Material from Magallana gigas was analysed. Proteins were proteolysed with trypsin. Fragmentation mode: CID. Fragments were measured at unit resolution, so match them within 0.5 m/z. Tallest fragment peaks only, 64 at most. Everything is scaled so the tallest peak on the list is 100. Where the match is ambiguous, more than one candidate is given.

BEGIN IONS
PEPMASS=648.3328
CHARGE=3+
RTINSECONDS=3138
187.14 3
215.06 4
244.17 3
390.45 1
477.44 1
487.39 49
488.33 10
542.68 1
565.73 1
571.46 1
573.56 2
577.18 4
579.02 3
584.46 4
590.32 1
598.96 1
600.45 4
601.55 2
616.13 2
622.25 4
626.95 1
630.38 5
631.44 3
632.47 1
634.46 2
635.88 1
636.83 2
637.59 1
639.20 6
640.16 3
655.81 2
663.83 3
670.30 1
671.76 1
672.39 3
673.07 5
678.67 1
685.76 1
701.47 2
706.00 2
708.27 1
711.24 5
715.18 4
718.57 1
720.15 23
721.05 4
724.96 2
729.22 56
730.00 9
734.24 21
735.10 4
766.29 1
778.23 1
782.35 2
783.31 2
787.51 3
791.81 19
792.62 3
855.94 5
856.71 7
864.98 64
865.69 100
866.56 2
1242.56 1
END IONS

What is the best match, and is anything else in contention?
TLFDPVNPDKDTLPSQR - near certain

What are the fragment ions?
864.98 (y15++) | 729.22 (b13++) | 487.39 (y4) | 720.15 (b13-H2O++) | 734.24 (y13++) | 791.81 (y14++) | 488.33 (y4 iso1) | 855.94 (y15-H2O++) | 600.45 (y5) | 577.18 (y15+++) | 215.06 (b2) | 579.02 (y10++) | 244.17 (y4++) | 787.51 (b7) | 672.39 (b12++) | 187.14 (a2) | 701.47 (y6) | 601.55 (y5 iso1)

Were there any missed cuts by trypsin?
1, namely after K10.

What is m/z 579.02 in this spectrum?
The peak at m/z 579.02 is the ion y10++, which here means the last 10 residues (PDKDTLPSQR), charge 2+.

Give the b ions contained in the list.
b2, b7, b12 and b13.

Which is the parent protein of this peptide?
Transmembrane protein 143 (A0A8W8JR26), residues 138 to 154 (not unique: other genes encoding it, 2).